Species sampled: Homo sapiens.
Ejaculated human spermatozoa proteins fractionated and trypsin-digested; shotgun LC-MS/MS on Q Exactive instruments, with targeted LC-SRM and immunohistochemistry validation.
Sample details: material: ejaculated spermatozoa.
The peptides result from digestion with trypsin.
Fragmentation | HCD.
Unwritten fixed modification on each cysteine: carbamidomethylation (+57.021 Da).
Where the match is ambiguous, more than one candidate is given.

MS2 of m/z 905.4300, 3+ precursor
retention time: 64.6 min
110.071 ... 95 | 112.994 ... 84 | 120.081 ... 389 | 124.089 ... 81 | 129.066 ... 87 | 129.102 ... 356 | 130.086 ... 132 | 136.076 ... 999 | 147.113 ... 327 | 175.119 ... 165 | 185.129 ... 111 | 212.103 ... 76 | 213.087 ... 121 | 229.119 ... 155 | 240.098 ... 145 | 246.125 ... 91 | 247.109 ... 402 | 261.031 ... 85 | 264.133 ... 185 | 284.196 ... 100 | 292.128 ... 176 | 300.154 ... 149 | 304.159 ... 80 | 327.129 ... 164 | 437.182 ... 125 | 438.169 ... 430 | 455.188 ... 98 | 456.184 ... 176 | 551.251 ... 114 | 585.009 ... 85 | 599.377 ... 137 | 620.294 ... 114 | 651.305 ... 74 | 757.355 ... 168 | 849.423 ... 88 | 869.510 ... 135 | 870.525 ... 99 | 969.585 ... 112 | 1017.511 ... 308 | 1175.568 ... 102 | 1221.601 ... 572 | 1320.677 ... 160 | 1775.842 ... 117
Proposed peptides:
1. QYYLALDAPDN(deam)EVGFLFHCWVR, likely, 65%
2. QYYLALDAPDNEVGFLFHCWVR selected as M+1, unlikely, 20%
The extra dalton could be deamidation or an isotope peak.
From protein: Golgi-associated RAB2 interactor protein 5B (GARIN5B, Q8N5Q1)
Location: 130-151
Organism: Homo sapiens
Ions assigned (first sequence):
| m/z | ion |
|---|---|
| 110.07 | Imm-H |
| 120.08 | Imm-F |
| 136.08 | Imm-Y |
| 175.12 | y1 |
| 185.13 | internal LA |
| 213.09 | internal PD |
| 229.12 | internal LD |
| 264.13 | a2 |
| 292.13 | b2 |
| 300.15 | internal ALD |
| 437.18 | b3-H2O |
| 438.17 | b3-NH3 |
| 455.19 | b3 |
| 551.25 | b4-NH3 |
| 620.29 | y4 |
| 757.36 | y5 |
| 849.42 | b7-H2O |
| 1017.51 | y7 |
| 1221.60 | y9 |
| 1320.68 | y10 |